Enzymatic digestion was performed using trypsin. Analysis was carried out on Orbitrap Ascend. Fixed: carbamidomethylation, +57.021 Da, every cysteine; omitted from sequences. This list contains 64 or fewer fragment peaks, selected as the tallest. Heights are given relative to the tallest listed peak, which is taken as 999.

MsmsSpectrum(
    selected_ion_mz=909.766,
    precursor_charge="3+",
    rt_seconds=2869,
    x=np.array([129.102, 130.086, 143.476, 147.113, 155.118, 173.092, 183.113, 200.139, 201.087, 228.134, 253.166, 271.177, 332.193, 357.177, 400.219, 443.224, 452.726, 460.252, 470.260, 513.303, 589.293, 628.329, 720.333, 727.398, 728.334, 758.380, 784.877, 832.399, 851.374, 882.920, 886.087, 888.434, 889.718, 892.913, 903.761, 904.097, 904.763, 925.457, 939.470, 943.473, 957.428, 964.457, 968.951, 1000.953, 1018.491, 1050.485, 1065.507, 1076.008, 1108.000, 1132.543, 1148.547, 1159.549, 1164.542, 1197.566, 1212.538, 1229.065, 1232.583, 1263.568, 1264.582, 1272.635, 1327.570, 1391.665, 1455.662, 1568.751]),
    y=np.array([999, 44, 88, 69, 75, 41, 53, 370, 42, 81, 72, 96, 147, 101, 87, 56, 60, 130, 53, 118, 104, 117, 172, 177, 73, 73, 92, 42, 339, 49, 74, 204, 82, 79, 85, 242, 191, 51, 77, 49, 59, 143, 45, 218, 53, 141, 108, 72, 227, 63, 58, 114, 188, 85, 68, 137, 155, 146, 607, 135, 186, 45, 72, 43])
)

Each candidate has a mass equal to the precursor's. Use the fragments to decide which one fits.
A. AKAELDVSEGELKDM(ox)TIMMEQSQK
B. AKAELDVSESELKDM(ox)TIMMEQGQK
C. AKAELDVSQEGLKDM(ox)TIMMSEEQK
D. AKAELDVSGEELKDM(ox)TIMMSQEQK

AKAELDVSESELKDM(ox)TIMMEQGQK, listed as B. A count of matched b and y ions gives 16 for A, 32 for B, 14 for C and 14 for D.

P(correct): 0.99
What each peak is: y1-H2O 129.10, y1-NH3 130.09, y1 147.11, int(AE-CO) 173.09, b2-NH3 183.11, b2 200.14, int(AE) 201.09, b3-H2O 253.17, b3 271.18, y3 332.19, b4 400.22, y4-NH3 443.22, y4 460.25, b5 513.30, y5 589.29, b6 628.33, y6 720.33, b7 727.40, y12 2+ 728.33, b14 2+ 758.38, y13 2+ 784.88, y7 851.37, y23 3+ 886.09, precursor-CH4SO 3+ 888.43, y15 2+ 892.91, precursor-H2O 3+ 903.76, precursor-NH3 3+ 904.10, b9-H2O 925.46, b9 943.47, y16 2+ 957.43, y8 964.46, y17-CH4SO 2+ 968.95, y17 2+ 1000.95, y18-CH4SO 2+ 1018.49, y18 2+ 1050.49, y9 1065.51, y19-CH4SO 2+ 1076.01, y19 2+ 1108.00, y20-CH4SO 2+ 1132.54, y10-CH4SO 1148.55, b11 1159.55, y20 2+ 1164.54, y10 1212.54, y21 2+ 1229.07, y22-CH4SO 2+ 1232.58, y11-CH4SO 1263.57, y22 2+ 1264.58, b12 1272.64, y11 1327.57, y12-CH4SO 1391.67, y12 1455.66, y13 1568.75